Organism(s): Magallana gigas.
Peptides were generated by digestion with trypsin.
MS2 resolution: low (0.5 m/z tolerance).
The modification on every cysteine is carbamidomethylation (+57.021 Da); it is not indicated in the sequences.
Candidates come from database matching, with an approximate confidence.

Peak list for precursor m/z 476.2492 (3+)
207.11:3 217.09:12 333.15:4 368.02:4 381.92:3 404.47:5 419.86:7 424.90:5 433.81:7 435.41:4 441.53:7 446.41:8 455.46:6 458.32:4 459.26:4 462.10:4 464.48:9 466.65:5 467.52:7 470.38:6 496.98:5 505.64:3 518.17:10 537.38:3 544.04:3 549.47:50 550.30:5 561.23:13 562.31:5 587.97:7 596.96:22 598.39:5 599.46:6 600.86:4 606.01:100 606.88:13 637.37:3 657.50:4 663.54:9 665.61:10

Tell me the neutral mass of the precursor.
It is 1425.726 Da, since (m/z − 1.00728) × 3 gives that value.

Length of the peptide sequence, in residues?
Number of residues: 13.

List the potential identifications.
1. TDISQHALDALSR - 0.99

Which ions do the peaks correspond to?
  446.41 y4+
  561.23 y5+
  549.47 y10++
  606.01 y11++
  663.54 y12++
  217.09 b2+
  596.96 y11-H2O++
  518.17 b10-H2O++ or b10-NH3++
  562.31 y5+ isotope

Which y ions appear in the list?
y4, y5, y10, y11 and y12.

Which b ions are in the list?
b2.

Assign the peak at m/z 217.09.
The ion at m/z 217.09 is b2+, corresponding to the first 2 residues (TD), charge 1+.

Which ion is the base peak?
m/z 606.01 is due to y11++, that is, the last 11 residues (ISQHALDALSR), charge 2+.